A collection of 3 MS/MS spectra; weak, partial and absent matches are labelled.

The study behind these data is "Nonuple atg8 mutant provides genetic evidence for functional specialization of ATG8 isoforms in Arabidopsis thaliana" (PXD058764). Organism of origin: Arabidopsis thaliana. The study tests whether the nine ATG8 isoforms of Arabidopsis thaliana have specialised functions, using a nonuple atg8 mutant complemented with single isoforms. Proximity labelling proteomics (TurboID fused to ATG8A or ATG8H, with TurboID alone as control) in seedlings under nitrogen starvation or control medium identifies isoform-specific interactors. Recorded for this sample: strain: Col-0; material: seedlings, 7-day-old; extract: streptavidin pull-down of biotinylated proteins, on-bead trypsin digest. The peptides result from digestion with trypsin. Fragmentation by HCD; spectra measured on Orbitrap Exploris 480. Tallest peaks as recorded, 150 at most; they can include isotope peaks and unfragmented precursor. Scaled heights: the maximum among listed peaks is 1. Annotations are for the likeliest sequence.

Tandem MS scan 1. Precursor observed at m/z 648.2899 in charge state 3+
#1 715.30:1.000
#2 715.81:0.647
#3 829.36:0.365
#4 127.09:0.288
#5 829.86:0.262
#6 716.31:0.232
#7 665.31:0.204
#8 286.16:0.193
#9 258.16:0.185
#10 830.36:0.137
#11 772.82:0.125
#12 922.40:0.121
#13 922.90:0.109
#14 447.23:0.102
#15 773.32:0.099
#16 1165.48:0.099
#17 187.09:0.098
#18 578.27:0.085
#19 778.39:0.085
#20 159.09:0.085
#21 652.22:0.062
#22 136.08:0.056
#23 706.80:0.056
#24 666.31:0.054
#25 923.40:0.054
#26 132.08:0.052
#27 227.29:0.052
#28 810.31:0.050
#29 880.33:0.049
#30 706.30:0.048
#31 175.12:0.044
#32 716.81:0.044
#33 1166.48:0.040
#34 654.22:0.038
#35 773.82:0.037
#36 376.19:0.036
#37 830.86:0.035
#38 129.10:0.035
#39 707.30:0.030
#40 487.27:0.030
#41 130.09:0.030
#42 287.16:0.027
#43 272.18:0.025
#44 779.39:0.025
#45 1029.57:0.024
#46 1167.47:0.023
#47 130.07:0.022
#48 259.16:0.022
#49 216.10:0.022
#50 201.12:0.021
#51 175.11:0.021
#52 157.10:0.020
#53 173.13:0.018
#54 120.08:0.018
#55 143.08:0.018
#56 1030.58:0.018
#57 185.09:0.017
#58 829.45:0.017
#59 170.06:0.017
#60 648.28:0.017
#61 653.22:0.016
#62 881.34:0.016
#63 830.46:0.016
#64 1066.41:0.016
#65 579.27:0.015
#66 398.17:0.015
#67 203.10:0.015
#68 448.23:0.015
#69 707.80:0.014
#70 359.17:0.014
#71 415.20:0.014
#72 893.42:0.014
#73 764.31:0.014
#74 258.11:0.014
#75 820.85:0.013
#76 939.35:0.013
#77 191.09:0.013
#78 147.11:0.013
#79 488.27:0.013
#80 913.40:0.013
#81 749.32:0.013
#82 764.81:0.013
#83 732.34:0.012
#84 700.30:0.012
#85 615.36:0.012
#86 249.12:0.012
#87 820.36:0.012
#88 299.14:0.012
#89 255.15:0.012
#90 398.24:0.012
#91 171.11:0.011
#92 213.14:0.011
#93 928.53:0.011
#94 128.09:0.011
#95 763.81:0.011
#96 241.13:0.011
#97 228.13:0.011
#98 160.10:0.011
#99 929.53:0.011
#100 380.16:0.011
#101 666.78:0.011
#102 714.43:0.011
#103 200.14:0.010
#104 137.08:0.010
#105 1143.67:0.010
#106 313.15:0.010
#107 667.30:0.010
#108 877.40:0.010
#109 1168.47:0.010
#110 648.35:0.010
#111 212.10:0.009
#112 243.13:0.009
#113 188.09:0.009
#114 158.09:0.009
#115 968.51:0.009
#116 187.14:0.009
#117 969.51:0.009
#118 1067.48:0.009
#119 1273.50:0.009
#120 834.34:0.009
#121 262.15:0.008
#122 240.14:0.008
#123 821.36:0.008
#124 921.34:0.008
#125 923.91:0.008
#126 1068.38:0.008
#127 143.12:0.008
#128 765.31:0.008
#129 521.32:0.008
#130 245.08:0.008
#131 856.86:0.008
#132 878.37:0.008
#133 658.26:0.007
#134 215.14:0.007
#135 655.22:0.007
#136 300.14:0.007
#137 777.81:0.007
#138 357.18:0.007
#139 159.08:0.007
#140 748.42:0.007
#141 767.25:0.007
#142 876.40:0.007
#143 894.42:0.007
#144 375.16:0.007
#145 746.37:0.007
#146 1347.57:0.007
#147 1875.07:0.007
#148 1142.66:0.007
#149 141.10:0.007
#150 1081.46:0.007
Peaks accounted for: y1-NH3 (158.09); W immonium (159.09); W immonium 13C (160.10); int(IS-CO) (173.13); y1 (175.12); int(IS) (201.12); int(PN) (212.10); a2 (258.16); a2 13C (259.16); y2 (262.15); b2 (286.16); b2 13C (287.16); y3-NH3 (359.17); y3 (376.19); int(WLD) (415.20); y4 (447.23); y4 13C (448.23); y5 (578.27); y5 13C (579.27); int(PNE[Cation:Na]SSD) (652.22); int(PNE[Cation:Na]SSD) 13C (653.22); y12-NH3 2+ (658.26); y6 (665.31); y6 13C (666.31); y12 2+ (666.78); y13-H2O 2+ (706.30); y13-NH3 2+ (706.80); y13-NH3 2+ 13C (707.30); y13-NH3 2+ 13C2 (707.80); y13 2+ (715.30); y13 2+ 13C (715.81); y13 2+ 13C2 (716.31); y13 2+ 13C3 (716.81); y14-H2O 2+ (763.81); y14-NH3 2+ (764.31); y14-NH3 2+ 13C (764.81); y14-NH3 2+ 13C2 (765.31); y14 2+ (772.82); y14 2+ 13C (773.32); y14 2+ 13C2 (773.82); y7 (778.39); y7 13C (779.39); y15-H2O 2+ (820.36); y15-NH3 2+ (820.85); y15-NH3 2+ 13C (821.36); y15 2+ (829.36); y15 2+ 13C (829.86); y15 2+ 13C2 (830.36); y15 2+ 13C3 (830.86); b7 (876.40); y8 (893.42); y8 13C (894.42); y16-H2O 2+ (913.40); y16 2+ (922.40); y16 2+ 13C (922.90); y16 2+ 13C2 (923.40); y16 2+ 13C3 (923.91); y10 (1067.48); b10 (1165.48); b10 13C (1166.48)
Matches: {"VWLDPNESSDISMANSR with a sodium ion in place of a proton (+21.982 Da); the site is not settled": "90%"}
Measured neutral mass: 1941.848 Da

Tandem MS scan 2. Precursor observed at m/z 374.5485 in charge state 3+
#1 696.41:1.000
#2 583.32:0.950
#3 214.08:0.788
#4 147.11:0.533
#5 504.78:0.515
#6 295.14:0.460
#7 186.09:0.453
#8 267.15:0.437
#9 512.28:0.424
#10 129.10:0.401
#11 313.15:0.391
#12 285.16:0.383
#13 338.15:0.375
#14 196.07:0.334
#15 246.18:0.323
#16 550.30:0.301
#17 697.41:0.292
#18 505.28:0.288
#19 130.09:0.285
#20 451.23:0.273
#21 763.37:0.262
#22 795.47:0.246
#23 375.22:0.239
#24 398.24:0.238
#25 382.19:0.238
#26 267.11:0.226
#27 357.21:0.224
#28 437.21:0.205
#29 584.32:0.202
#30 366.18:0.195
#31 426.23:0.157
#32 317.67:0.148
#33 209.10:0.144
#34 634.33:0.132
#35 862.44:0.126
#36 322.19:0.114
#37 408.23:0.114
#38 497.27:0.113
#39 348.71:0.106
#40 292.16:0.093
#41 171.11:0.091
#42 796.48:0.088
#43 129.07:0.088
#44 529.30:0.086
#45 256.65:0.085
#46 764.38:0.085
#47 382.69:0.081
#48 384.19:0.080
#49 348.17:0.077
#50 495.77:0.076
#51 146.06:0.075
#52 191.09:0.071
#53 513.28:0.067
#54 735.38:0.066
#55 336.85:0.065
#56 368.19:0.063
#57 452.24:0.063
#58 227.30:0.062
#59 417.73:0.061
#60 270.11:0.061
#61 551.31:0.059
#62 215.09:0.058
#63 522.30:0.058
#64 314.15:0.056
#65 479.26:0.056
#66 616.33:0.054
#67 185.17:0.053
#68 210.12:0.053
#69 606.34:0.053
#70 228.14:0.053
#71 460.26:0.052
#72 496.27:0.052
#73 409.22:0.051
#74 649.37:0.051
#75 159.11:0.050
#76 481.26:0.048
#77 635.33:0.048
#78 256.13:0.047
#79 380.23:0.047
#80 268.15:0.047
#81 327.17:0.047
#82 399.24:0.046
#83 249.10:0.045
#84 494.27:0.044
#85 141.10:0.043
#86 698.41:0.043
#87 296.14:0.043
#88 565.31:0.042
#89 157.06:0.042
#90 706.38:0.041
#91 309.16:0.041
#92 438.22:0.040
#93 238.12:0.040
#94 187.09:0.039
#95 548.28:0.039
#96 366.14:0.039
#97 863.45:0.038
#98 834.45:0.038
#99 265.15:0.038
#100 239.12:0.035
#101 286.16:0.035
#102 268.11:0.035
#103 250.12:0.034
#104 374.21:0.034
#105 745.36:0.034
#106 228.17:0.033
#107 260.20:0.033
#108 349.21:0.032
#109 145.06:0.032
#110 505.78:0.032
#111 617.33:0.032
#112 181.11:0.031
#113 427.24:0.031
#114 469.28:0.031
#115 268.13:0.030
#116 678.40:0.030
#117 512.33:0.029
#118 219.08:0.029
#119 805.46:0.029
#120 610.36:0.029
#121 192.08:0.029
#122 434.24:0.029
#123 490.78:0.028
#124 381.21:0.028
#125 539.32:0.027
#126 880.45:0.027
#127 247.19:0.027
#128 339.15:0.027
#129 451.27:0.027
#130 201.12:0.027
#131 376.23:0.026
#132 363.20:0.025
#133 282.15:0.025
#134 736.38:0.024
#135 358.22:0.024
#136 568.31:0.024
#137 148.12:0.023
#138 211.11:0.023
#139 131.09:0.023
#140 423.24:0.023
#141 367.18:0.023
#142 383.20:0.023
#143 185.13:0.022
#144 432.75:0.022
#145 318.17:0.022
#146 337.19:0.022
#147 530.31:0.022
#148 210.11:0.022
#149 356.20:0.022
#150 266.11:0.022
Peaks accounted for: y1-H2O (129.10); y1-NH3 (130.09); y1-NH3 13C (131.09); y1 (147.11); y1 13C (148.12); b2 (171.11); int(GSS[Dehydrated]-H2O) (196.07); int(GSS[Dehydrated]) (214.08); int(GSS[Dehydrated]) 13C (215.09); y2-H2O (228.17); int(SS[Dehydrated]V-H2O) (238.12); y2 (246.18); y2 13C (247.19); int(SS[Dehydrated]V) (256.13); y4 2+ (256.65); y5 2+ (292.16); b4-H2O (309.16); int(GSS[Dehydrated]V) (313.15); int(GSS[Dehydrated]V) 13C (314.15); int(IAH) (322.19); b4 (327.17); y10 3+ (336.85); y10 3+ 13C (337.19); int(AHE) (338.15); int(AHE) 13C (339.15); int(HEV-H2O) (348.17); y6 2+ (348.71); y6 2+ 13C (349.21); y3-H2O (357.21); y3-H2O 13C (358.22); int(HEV) (366.18); int(HEV) 13C (367.18); y7 2+ (398.24); b5-H2O (408.23); b5 (426.23); b5 13C (427.24); y8 2+ (432.75); int(AHEV) (437.21); int(AHEV) 13C (438.22); int(IAHE) (451.23); int(IAHE) 13C (452.24); b10-H2O 2+ (479.26); y4-H2O (494.27); y10-H2O 2+ (495.77); y10-NH3 2+ (496.27); y10 2+ (504.78); y10 2+ 13C (505.28); y10 2+ 13C2 (505.78); y4 (512.28); y4 13C (513.28); b6 (539.32); y5-H2O (565.31); y5 (583.32); y5 13C (584.32); b7 (610.36); y6-H2O (678.40); y6 (696.41); y6 13C (697.41); y6 13C2 (698.41); y7 (795.47); y7 13C (796.48)
Matches: {"IGSS[Dehydrated]VIAHEVK": "45%", "IGS[Dehydrated]SVIAHEVK": "45%"}
Measured neutral mass: 1120.624 Da

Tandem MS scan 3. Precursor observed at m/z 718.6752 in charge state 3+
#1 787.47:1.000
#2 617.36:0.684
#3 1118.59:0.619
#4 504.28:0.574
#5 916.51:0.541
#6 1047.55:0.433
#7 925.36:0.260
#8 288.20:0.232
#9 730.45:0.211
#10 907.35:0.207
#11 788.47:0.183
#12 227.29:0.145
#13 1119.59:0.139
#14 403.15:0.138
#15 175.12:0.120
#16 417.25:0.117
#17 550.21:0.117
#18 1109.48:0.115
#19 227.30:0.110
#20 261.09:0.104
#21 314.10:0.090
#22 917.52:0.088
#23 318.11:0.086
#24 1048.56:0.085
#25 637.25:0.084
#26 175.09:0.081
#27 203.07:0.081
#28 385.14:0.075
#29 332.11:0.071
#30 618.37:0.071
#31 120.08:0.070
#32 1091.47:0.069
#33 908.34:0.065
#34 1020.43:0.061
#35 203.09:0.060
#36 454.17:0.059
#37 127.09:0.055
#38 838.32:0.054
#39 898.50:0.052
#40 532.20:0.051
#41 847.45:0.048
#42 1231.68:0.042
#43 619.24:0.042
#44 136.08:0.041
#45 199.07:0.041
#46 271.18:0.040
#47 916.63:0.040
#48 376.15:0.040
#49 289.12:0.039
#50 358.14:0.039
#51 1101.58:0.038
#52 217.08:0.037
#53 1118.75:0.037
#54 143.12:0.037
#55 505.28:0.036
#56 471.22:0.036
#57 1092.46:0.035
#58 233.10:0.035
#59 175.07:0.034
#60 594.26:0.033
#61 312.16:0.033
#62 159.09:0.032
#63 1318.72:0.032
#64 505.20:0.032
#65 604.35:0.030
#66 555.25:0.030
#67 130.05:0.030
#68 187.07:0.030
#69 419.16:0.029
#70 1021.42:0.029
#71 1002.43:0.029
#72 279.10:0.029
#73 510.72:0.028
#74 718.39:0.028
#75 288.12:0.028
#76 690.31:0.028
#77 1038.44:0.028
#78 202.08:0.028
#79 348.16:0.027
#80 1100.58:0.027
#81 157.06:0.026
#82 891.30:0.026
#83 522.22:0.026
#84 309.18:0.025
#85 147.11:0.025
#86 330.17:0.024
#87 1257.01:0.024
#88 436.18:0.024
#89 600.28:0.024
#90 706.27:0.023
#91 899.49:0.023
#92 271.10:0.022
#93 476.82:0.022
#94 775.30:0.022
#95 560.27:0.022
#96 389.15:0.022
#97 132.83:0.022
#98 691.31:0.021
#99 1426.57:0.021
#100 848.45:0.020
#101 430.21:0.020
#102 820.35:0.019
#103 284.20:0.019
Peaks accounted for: F immonium (120.08); a2 (157.06); int(SS) (175.07); y1 (175.12); int(EG) (187.07); int(SE-H2O) (199.07); int(SN) (202.08); int(SE) (217.08); int(SSN-H2O) (271.10); y2-NH3 (271.18); int(GIL) (284.20); int(SEA) (288.12); y2 (288.20); int(SSN) (289.12); y5 2+ (309.18); int(LSE-H2O) (312.16); b3 (314.10); int(LSE) (330.17); int(EAF) (348.16); int(SSNS) (376.15); b4 (385.14); y3 (417.25); int(FSSN) (436.18); y4 (504.28); y4 13C (505.28); b5 (532.20); y5 (617.36); y5 13C (618.37); b6 (619.24); b7 (706.27); y6 (730.45); y7 (787.47); y7 13C (788.47); y8-H2O (898.50); y8-NH3 (899.49); b9 (907.35); y8 (916.51); y8 13C (917.52); b10-H2O (1002.43); b10 (1020.43); b11 (1091.47)
Matches: {"N[Ammonia-loss]SEAFSSNSIAM[Oxidation]EGILSELR": "55%", "NSEAFSSN[Ammonia-loss]SIAM[Oxidation]EGILSELR": "5%"}
Measured neutral mass: 2153.004 Da